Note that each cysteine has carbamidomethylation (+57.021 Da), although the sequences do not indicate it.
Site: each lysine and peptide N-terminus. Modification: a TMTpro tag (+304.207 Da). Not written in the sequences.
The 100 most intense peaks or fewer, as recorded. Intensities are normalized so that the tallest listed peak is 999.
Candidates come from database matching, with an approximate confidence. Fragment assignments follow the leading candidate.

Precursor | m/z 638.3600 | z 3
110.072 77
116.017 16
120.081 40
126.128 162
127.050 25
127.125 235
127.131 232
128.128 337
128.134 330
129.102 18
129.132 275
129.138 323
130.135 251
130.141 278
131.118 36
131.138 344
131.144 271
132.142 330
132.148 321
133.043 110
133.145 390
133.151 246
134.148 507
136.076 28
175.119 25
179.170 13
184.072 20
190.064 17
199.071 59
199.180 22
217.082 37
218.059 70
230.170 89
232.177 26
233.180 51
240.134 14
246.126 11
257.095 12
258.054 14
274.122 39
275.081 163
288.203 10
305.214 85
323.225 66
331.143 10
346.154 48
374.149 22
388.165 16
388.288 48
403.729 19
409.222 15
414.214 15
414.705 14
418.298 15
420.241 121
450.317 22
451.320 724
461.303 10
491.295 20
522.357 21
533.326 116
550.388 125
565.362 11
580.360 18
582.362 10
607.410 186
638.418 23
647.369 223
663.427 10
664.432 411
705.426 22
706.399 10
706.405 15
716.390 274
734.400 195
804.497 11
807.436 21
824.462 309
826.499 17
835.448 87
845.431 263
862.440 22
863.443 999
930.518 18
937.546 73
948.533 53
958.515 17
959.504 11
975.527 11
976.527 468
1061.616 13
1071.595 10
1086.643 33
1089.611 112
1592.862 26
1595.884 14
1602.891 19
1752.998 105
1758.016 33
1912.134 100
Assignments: y1 +K at 451.320 | y2 +V at 550.388 | y3 +G at 607.410 | y4 +G at 664.432 | y5 +C at 824.462 | y6 +I at 937.546 | b1 +D at 420.241 | b2 +I at 533.326 | b3 +N at 647.369 | b4 +S at 734.400 | b5 +E at 863.443 | b6 +I at 976.527 | b7 +I at 1089.611 | y5-NH3 at 807.436 | b4-H2O at 716.390 | b5-H2O at 845.431 | b6-H2O at 958.515 | b6-NH3 at 959.504 | b7-H2O at 1071.595 | a4 at 706.405 | a5 at 835.448 | a6 at 948.533 | a7 at 1061.616 | int(CG-CO) at 190.064 | int(SE-H2O) at 199.071 | int(SE) at 217.082 | int(CG) at 218.059 | int(IC-CO) at 246.126 | int(IC) at 274.122 | int(CGG) at 275.081 | int(ICG) at 331.143 | int(CGGV) at 374.149 | int(ICGG) at 388.165 | immonium C(cam) at 133.043 | tag ion at 305.214 | tag reporter at 126.128 | tag reporter at 127.125 | tag reporter at 127.131 | tag reporter at 128.128 | tag reporter at 128.134 | tag reporter at 129.132 | tag reporter at 129.138 | tag reporter at 130.135 | tag reporter at 130.141 | tag reporter at 131.138 | tag reporter at 131.144 | tag reporter at 132.142 | tag reporter at 132.148 | tag reporter at 133.145 | tag reporter at 133.151 | tag reporter at 134.148
Peptide: DINSEIICGGVK
Confidence: confident
Could also be: none found
Modifications: only the fixed ones
Elemental formula: C70[13C]14H143N17[15N]4O26S
Theoretical neutral mass: 1912.0585 Da
Precursor mass error: -0.2 ppm
Share of listed intensity explained: 88%
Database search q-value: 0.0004
Source protein: Complement C3 (C3, A0A9F2KVZ1)
Position in protein: 1085-1096
Stretches of unproven order: none

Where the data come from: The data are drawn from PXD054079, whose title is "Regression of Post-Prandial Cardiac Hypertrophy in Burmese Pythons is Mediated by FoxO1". This sample is of Python bivittatus origin. Experimental condition: material: heart ventricle tissue; mixed: pooled feeding timepoints (TMT multiplex). Protease used: trypsin. Acquisition was done on Q Exactive HF-X. Note that fragments of known charge are reported as if singly charged.